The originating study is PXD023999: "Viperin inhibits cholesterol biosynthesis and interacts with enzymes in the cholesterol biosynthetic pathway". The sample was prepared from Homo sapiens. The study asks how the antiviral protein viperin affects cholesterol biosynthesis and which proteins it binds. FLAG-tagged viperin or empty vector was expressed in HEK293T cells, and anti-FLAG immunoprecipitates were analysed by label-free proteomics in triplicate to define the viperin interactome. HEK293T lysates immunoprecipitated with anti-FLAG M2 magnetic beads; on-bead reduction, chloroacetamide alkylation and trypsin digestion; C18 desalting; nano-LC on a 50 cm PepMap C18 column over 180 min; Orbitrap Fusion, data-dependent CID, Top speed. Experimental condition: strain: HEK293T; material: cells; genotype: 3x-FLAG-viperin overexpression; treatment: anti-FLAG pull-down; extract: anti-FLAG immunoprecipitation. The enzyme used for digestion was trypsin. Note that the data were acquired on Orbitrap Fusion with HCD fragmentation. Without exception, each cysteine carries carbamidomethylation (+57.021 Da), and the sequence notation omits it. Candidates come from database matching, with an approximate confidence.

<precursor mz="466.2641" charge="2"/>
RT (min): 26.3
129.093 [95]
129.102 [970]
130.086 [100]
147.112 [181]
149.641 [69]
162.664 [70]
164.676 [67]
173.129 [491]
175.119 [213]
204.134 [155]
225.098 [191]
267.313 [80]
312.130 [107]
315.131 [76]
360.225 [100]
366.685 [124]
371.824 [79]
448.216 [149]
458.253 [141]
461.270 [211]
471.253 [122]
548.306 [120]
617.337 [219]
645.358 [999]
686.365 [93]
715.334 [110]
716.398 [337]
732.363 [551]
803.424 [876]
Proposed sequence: KSAPSTGGVK - confident
Modified residues: none
Monoisotopic mass: 930.5134 Da
Share of listed intensity explained: 57%
Cleavages seen: 7 of 9
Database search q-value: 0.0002
From protein: Histone H3.3 (H3-3A, P84243)
Position in protein: 28-37
Organism: Homo sapiens
Neutral mass: 930.514 Da
Order taken from the database: G7-V9
Annotation:
129.093 [95] = ?
129.102 [970] = y1-H2O+
130.086 [100] = y1-NH3+
147.112 [181] = y1+
149.641 [69] = ?
162.664 [70] = ?
164.676 [67] = ?
173.129 [491] = ?
175.119 [213] = ?
204.134 [155] = ?
225.098 [191] = ?
267.313 [80] = ?
312.130 [107] = ?
315.131 [76] = ?
360.225 [100] = y4+
366.685 [124] = ?
371.824 [79] = ?
448.216 [149] = ?
458.253 [141] = ?
461.270 [211] = y5+
471.253 [122] = b5+
548.306 [120] = y6+
617.337 [219] = ?
645.358 [999] = y7+
686.365 [93] = ?
715.334 [110] = ?
716.398 [337] = y8+
732.363 [551] = ?
803.424 [876] = y9+